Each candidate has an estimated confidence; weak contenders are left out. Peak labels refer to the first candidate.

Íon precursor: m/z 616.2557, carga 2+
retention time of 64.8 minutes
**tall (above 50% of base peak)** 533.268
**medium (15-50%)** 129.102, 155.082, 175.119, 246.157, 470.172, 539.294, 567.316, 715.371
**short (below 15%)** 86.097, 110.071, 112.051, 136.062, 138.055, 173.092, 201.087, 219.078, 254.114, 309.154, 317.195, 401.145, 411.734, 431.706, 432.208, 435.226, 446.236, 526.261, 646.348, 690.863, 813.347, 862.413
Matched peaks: 175.119 = y_1 +R | 246.157 = y_2 +A | 317.195 = y_3 +A | 446.236 = y_4 +E | 533.268 = y_5 +S | 646.348 = y_6 +I | 813.347 = y_7 +S[Phospho] | 201.087 = b_2 +EA | 715.371 = y_7-H3PO4 | 862.413 = y_8-H3PO4 | 431.706 = y_8-H3PO4^2 | 254.114 = b_3-H2O | 401.145 = b_4-H2O | 173.092 = a_2 | 219.078 = internal-AM[Oxidation] | 86.097 = immonium L/I
Call: EAAM[Oxidation]S[Phospho]ISEAAR
Assignment confidence: 99%
Alternative assignments: n/a
Precursor error: +1.4 ppm
Cleavages seen: 8 of 10
Protein match: V-type proton ATPase 116 kDa subunit a 3 (vha-6, G5EGP4)
Location: 146-156
Species: Caenorhabditis elegans
Neutral mass: 1230.497 Da
Order taken from the database: E1-A2, A3-M4

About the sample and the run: In terms of species, the sample is from Caenorhabditis elegans. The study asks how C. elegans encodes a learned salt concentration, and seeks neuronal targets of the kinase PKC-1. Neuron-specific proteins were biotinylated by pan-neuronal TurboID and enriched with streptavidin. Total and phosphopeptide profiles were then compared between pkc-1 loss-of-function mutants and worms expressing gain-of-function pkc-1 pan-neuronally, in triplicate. Recorded for this sample: material: whole animals, neuronal proteins labelled by TurboID; genotype: pkc-1(nj3) loss of function; pan-neuronal TurboID; time: young adult; extract: streptavidin-enriched proteins, phosphopeptides. Protein cleavage by trypsin. For these measurements the instrument was Q Exactive HF and fragmentation was done by HCD.